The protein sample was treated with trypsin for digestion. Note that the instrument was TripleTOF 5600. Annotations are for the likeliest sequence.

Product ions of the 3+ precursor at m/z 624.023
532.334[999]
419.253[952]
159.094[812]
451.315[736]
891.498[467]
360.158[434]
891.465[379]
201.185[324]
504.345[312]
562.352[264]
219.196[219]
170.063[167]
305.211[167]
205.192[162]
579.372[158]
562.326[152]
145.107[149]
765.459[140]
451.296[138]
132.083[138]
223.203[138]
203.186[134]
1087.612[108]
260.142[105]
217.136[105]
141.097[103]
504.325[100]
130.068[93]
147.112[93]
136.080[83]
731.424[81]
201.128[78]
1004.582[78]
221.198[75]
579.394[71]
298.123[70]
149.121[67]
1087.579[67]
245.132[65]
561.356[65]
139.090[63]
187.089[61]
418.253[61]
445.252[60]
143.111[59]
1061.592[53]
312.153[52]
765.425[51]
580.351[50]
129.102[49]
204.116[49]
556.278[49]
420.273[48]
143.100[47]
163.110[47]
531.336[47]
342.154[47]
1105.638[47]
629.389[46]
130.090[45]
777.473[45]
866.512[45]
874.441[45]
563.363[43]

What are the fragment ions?
159.094: W immonium
305.211: whole tag
360.158: int(PFD)
419.253: b1
451.315: y1
504.345: a2
532.334: b2
562.352: y2-17
579.372: y2
629.389: b3
765.459: y3
866.512: y4
891.498: b5
1004.582: b6
1087.612: b7-18
1105.638: b7

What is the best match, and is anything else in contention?
(+304.21)-NLPFDLTWQK(+304.21) (prob. 99%)